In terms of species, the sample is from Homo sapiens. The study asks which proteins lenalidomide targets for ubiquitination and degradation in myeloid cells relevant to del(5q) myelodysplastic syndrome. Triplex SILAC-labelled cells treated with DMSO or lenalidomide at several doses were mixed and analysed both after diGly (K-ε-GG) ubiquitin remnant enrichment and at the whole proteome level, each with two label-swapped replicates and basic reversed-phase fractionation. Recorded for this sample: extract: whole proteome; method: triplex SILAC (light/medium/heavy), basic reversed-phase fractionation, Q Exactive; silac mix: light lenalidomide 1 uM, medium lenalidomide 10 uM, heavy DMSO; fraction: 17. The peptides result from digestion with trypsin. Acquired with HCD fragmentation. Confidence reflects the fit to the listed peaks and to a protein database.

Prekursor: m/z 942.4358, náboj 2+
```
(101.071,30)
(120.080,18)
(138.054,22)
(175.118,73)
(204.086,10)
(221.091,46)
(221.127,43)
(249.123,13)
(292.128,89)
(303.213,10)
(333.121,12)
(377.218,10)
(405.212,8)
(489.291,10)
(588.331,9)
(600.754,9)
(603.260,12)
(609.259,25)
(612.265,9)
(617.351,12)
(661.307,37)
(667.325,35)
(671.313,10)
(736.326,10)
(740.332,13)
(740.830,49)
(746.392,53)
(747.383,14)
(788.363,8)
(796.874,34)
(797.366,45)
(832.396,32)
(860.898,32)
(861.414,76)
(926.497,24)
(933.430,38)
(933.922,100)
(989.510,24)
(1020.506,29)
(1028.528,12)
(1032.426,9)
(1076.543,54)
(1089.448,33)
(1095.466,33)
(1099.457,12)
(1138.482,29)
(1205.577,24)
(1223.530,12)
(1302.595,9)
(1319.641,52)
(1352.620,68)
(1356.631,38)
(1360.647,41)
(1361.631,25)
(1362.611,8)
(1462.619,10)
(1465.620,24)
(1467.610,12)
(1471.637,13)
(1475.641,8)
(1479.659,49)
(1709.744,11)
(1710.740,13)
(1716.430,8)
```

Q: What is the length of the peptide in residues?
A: Residue count: 15.

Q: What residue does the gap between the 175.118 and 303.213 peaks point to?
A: The observed gap, 128.095, agrees with the residue mass of lysine (K), 128.095.

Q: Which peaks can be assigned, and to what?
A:
m/z 175.118: y1
m/z 303.213: y2
m/z 489.291: y3
m/z 617.351: y4
m/z 746.392: y5
m/z 861.414: y6
m/z 989.510: y7
m/z 1076.543: y8
m/z 1205.577: y9
m/z 1319.641: y10
m/z 1479.659: y11
m/z 740.332: y11²⁺
m/z 796.874: y12²⁺
m/z 832.396: y13²⁺
m/z 860.898: y14²⁺
m/z 221.091: b2
m/z 292.128: b3
m/z 405.212: b4
m/z 1138.482: b10
m/z 1709.744: b14
m/z 1302.595: y10-NH3
m/z 1462.619: y11-NH3
m/z 788.363: y12-NH3²⁺
m/z 377.218: a4
m/z 933.430: precursor-H2O²⁺
m/z 933.922: precursor-NH3²⁺
m/z 101.071: immonium Q
m/z 1710.740: b14 iso1

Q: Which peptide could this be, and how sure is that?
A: YGALC(+57.02)NESKDEQWKR
Estimated confidence: 99%

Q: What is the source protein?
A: Inositol hexakisphosphate and diphosphoinositol-pentakisphosphate kinase 2 (PPIP5K2, O43314), residues 838 to 852.